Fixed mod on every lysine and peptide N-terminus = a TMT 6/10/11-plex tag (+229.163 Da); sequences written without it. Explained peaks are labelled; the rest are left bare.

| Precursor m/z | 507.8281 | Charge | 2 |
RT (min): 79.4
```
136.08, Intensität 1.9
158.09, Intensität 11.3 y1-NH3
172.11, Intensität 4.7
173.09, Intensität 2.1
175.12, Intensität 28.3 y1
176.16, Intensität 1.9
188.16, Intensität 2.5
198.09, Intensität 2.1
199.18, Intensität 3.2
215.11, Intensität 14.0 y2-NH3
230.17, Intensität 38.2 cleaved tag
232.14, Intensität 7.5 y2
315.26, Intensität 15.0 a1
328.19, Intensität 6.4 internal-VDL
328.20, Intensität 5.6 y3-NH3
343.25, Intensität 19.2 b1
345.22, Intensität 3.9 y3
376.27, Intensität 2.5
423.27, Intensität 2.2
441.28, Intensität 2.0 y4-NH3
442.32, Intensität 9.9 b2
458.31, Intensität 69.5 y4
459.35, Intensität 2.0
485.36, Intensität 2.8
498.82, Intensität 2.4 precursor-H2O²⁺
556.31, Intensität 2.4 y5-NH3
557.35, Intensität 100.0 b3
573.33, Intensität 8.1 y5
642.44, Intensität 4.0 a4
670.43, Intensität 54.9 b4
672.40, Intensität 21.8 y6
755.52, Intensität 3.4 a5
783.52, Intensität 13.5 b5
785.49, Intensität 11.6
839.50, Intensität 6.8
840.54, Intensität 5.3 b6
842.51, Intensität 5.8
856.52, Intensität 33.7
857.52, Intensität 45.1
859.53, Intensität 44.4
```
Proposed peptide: LVDLLGR (high) or IVDLIGR (very low)
The I/L forms fit the peaks equally well.
Modified residues: only the fixed ones
Molecular formula: C43[13C]4H84N11[15N]O12
Calculated monoisotopic mass: 1013.6436 Da
Cleavages seen: 6 of 6
Observed mass: 1013.642 Da
Order not shown by the fragments: none

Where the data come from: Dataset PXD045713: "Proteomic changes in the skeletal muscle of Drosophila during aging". Taxonomy: Drosophila melanogaster. Conditions of this sample: run type: fraction series; strain: w1118; material: thorax (skeletal muscle), male; mixed conditions: age 1 week and 8 weeks; fraction: 5. Enzymatic digestion was performed using trypsin. The instrument was Orbitrap Fusion, and the fragmentation method was HCD.